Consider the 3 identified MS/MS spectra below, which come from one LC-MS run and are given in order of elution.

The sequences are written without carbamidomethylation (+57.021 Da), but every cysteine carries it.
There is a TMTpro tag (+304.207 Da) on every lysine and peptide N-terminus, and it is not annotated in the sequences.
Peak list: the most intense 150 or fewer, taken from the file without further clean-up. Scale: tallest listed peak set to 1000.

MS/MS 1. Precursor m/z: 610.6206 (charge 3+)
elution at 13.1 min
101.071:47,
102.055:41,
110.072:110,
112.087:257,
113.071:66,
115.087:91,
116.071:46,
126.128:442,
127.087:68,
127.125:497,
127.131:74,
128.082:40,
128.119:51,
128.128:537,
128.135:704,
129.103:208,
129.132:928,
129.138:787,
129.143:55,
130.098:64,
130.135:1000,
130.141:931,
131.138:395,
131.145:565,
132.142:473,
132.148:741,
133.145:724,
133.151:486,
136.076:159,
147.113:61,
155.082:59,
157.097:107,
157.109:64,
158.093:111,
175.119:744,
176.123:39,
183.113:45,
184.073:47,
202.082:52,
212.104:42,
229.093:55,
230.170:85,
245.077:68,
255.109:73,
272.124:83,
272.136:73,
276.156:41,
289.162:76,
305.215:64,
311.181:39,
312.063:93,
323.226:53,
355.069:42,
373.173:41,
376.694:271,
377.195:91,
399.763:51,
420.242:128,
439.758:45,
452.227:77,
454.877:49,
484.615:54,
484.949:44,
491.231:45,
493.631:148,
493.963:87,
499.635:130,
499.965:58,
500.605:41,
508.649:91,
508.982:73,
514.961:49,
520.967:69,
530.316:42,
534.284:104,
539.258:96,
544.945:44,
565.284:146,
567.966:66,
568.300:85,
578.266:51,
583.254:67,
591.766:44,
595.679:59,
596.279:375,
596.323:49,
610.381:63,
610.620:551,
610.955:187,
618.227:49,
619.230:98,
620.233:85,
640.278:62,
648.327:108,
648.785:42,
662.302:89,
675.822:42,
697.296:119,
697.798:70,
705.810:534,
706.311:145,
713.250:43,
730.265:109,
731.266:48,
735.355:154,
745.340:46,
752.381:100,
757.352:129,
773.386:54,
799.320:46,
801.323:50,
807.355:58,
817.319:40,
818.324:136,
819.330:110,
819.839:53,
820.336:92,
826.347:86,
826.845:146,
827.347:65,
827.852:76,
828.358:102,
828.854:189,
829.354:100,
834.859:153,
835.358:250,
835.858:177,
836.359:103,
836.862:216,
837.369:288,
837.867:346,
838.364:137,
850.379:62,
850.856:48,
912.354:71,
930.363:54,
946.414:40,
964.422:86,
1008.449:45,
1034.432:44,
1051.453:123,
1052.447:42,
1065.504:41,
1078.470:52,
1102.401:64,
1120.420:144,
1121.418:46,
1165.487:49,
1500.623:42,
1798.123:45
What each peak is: 130.135 -> reporter ion | 130.141 -> reporter ion | 129.132 -> reporter ion | 129.138 -> reporter ion | 175.119 -> y1 | 132.148 -> reporter ion | 133.145 -> reporter ion | 128.135 -> reporter ion | 131.145 -> reporter ion | 610.620 -> precursor+++ | 128.128 -> reporter ion | 705.810 -> y12++ | 127.125 -> reporter ion | 133.151 -> reporter ion | 132.142 -> reporter ion | 126.128 -> reporter ion | 131.138 -> reporter ion | 596.279 -> y5 | 376.694 -> y6++ | 112.087 -> imm. R-NH3 | 610.955 -> precursor+++ isotope | 136.076 -> imm. Y | 735.355 -> y6-NH3 | 706.311 -> y12++ isotope | 420.242 -> b1 | 1051.453 -> y9-NH3 | 697.296 -> y12-NH3++ | 158.093 -> y1-NH3 | 648.327 -> b3 | 534.284 -> b2 | 752.381 -> y6 | 539.258 -> y4 | 377.195 -> y6++ isotope | 964.422 -> y8-NH3 | 452.227 -> y3 | 289.162 -> y2 | 127.131 -> reporter ion | 272.136 -> y2-NH3 | 697.798 -> y12-NH3++ isotope | 583.254 -> y10-NH3++ | 157.109 -> y1-H2O | 305.215 -> intact tag | 640.278 -> y11-NH3++ | 850.379 -> y7-NH3 | 129.143 -> reporter ion | 1078.470 -> b7 | 578.266 -> y5-H2O | 745.340 -> b4-NH3 | 491.231 -> y8++ | 591.766 -> y10++ | 648.785 -> y11++ | 946.414 -> b6-NH3 | 176.123 -> y1 isotope
Call: DNNNSNN(deam)RGSYNR (confidence 0.99)
PTMs: deamidation on N7
Formula: C65[13C]7H113N25[15N]2O29
Backbone bonds with an ion: 10 of 12
Measured neutral mass: 1828.840 Da

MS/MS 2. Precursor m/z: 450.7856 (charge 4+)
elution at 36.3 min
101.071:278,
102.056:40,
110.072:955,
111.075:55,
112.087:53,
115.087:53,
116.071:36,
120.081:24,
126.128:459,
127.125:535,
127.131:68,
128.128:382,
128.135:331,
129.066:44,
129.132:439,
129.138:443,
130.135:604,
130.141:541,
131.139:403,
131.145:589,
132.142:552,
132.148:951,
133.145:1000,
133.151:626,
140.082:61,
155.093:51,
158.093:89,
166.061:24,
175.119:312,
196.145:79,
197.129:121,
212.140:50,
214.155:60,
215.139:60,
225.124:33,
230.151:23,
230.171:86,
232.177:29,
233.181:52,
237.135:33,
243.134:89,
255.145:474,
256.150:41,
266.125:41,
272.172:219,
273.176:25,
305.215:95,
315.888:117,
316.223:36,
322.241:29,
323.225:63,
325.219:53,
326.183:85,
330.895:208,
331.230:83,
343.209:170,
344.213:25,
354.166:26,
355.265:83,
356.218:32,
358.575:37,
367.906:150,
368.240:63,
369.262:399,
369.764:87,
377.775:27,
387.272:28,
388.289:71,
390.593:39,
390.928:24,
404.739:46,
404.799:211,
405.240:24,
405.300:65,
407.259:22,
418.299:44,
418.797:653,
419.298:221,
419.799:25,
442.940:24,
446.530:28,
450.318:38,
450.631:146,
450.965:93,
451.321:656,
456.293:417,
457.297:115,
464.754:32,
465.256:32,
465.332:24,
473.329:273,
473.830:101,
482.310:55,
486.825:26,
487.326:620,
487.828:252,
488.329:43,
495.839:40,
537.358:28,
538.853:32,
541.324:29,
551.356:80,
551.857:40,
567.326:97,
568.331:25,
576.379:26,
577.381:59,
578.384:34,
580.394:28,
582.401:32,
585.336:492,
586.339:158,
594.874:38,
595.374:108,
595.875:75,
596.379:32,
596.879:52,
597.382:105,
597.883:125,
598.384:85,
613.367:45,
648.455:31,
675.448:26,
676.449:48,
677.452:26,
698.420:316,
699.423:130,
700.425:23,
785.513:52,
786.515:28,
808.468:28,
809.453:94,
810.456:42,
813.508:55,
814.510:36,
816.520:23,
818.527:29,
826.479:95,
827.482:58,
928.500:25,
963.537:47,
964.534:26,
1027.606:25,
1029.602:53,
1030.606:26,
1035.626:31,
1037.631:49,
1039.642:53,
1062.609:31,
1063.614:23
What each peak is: 133.145 -> reporter ion | 110.072 -> imm. H | 132.148 -> reporter ion | 418.797 -> b2++ | 133.151 -> reporter ion | 487.326 -> b3++ | 130.135 -> reporter ion | 131.145 -> reporter ion | 132.142 -> reporter ion | 130.141 -> reporter ion | 127.125 -> reporter ion | 585.336 -> y5 | 255.145 -> y2-NH3 | 126.128 -> reporter ion | 129.138 -> reporter ion | 129.132 -> reporter ion | 456.293 -> y4 | 131.139 -> reporter ion | 369.262 -> b1++ | 128.128 -> reporter ion | 128.135 -> reporter ion | 698.420 -> y6 | 175.119 -> y1 | 101.071 -> imm. Q | 487.828 -> b3++ isotope | 419.298 -> b2++ isotope | 272.172 -> y2 | 343.209 -> y3 | 586.339 -> y5 isotope | 367.906 -> b4+++ | 699.423 -> y6 isotope | 457.297 -> y4 isotope | 567.326 -> y5-H2O | 305.215 -> intact tag | 826.479 -> y7 | 809.453 -> y7-NH3 | 243.134 -> int(IE) | 158.093 -> y1-NH3 | 369.764 -> b1++ isotope | 326.183 -> y3-NH3 | 551.356 -> b4++ | 127.131 -> reporter ion | 368.240 -> b4+++ isotope | 215.139 -> int(IE-CO) | 827.482 -> y7 isotope | 111.075 -> imm. H isotope | 325.219 -> b3+++ | 112.087 -> imm. R-NH3 | 963.537 -> y8 | 404.739 -> y7-H2O++ | 488.329 -> b3++ 2nd isotope | 810.456 -> y7-NH3 isotope | 256.150 -> y2-NH3 isotope | 266.125 -> int(HQ) | 102.056 -> imm. E | 551.857 -> b4++ isotope | 225.124 -> int(IE-H2O) | 237.135 -> int(VH) | 356.218 -> int(IEL) | 1062.609 -> y9 | 808.468 -> y7-H2O | 964.534 -> y8 isotope | 419.799 -> b2++ 2nd isotope | 568.331 -> y5-H2O isotope | 273.176 -> y2 isotope | 344.213 -> y3 isotope | 405.240 -> y7-H2O++ isotope | 700.425 -> y6 2nd isotope | 1063.614 -> y9 isotope
Call: KVHQIELAPR as its M+1 isotope (confidence 0.99)
PTMs: only the fixed ones
Formula: C69[13C]14H141N19[15N]4O20
Backbone bonds with an ion: 9 of 9
Measured neutral mass: 1799.113 Da (M+1 peak)

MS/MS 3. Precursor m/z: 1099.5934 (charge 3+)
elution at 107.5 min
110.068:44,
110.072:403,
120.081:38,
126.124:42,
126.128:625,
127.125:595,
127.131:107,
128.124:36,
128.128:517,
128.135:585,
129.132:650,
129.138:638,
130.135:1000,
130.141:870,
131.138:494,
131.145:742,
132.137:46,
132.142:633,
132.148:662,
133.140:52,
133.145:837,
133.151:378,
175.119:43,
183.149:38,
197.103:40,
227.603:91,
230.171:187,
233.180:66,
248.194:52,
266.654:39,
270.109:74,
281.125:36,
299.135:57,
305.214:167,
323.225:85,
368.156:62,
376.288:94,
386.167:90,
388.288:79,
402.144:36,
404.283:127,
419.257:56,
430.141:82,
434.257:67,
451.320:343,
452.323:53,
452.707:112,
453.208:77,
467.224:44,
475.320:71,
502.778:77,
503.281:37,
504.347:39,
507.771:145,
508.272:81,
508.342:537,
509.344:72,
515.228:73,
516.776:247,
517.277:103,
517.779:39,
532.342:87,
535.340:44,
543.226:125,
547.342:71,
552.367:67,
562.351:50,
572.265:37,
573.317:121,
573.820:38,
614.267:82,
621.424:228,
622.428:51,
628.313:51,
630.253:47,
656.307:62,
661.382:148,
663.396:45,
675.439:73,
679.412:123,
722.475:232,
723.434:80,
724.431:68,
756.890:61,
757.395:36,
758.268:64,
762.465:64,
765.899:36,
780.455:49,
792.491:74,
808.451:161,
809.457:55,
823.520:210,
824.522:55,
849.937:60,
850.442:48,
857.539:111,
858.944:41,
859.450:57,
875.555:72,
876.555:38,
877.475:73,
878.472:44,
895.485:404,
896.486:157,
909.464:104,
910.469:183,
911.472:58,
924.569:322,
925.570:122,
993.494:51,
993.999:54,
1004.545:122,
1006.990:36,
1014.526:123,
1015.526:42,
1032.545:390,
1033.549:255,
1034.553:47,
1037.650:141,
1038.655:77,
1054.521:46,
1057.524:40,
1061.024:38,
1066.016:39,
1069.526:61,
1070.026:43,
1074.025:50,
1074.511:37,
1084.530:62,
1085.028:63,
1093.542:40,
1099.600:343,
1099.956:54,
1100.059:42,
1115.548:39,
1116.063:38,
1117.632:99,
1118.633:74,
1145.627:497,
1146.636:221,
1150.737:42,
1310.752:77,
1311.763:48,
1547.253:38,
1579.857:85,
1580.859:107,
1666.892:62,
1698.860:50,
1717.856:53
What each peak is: 130.135 -> reporter ion | 130.141 -> reporter ion | 133.145 -> reporter ion | 131.145 -> reporter ion | 132.148 -> reporter ion | 129.132 -> reporter ion | 129.138 -> reporter ion | 132.142 -> reporter ion | 126.128 -> reporter ion | 127.125 -> reporter ion | 128.135 -> reporter ion | 508.342 -> y2 | 128.128 -> reporter ion | 1145.627 -> b7 | 131.138 -> reporter ion | 895.485 -> b5 | 110.072 -> imm. H | 1032.545 -> b6 | 133.151 -> reporter ion | 451.320 -> y1 | 924.569 -> y6 | 1033.549 -> b6 isotope | 516.776 -> b6++ | 722.475 -> y4 | 621.424 -> y3 | 1146.636 -> b7 isotope | 823.520 -> y5 | 305.214 -> intact tag | 808.451 -> b4 | 896.486 -> b5 isotope | 661.382 -> b3 | 507.771 -> b6-H2O++ | 1037.650 -> y7 | 543.226 -> int(PGDCL) | 1014.526 -> b6-H2O | 1004.545 -> a6 | 925.570 -> y6 isotope | 573.317 -> b7++ | 1580.859 -> y12 isotope | 127.131 -> reporter ion | 517.277 -> b6++ isotope | 1117.632 -> a7 | 386.167 -> int(PSNS) | 1579.857 -> y12 | 430.141 -> int(PGDC) | 508.272 -> b6-H2O++ isotope | 1038.655 -> y7 isotope | 270.109 -> int(PGD) | 1118.633 -> a7 isotope | 877.475 -> b5-H2O | 509.344 -> y2 isotope | 547.342 -> b2 | 434.257 -> b1 | 1666.892 -> y13 | 656.307 -> int(PGDCLL) | 756.890 -> b11-H2O++ | 849.937 -> b13-H2O++ | 859.450 -> b13++ isotope | 299.135 -> int(PSN) | 809.457 -> b4 isotope | 824.522 -> y5 isotope | 993.999 -> b16++ isotope | 452.323 -> y1 isotope | 133.140 -> reporter ion | 622.428 -> y3 isotope | 993.494 -> b16++ | 780.455 -> a4 | 850.442 -> b13-H2O++ isotope | 1034.553 -> b6 2nd isotope | 132.137 -> reporter ion | 878.472 -> b5-H2O isotope | 126.124 -> reporter ion | 1150.737 -> y8 | 1015.526 -> b6-H2O isotope | 858.944 -> b13++ | 517.779 -> b6++ 2nd isotope | 120.081 -> imm. F | 573.820 -> b7++ isotope | 572.265 -> int(PSNSVS) | 281.125 -> int(PSN-H2O) | 765.899 -> b11++ | 128.124 -> reporter ion | 757.395 -> b11-H2O++ isotope
Call: ELNFSHLPSNSVSPGDCLLTTTLGK as its M+1 isotope (confidence 0.99)
PTMs: only the fixed ones
Formula: C132[13C]14H237N33[15N]4O46S
Backbone bonds with an ion: 19 of 24
Measured neutral mass: 3295.758 Da (M+1 peak)

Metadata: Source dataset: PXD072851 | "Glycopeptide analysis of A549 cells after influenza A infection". Sample conditions: organism: Homo sapiens; influenza A virus; strain: A549; material: cells; fraction: F13. Digest: trypsin. The spectra were recorded with HCD fragmentation.